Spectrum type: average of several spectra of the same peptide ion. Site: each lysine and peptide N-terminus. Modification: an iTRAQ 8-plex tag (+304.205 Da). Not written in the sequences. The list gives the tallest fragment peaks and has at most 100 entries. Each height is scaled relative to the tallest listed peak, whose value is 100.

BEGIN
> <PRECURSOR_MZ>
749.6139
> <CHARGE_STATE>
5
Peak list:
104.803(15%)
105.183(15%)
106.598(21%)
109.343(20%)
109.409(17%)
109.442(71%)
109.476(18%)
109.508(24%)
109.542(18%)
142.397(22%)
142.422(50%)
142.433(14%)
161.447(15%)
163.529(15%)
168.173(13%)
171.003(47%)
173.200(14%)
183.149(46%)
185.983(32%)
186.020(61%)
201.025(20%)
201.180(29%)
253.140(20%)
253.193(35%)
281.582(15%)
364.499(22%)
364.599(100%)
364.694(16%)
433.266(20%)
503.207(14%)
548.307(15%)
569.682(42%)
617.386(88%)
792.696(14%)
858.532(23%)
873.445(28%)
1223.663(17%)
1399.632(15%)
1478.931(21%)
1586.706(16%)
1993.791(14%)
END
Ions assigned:
b2 +AG: 433.27
b4 +LA: 617.39
b6 +LQ: 858.53
First choice: AGLALQPIATALFANSPFTEGKPNGFLSM[Oxidation]R (prob. 60%)

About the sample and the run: Derived from Arabidopsis thaliana. For these spectra the fragmentation method was HCD.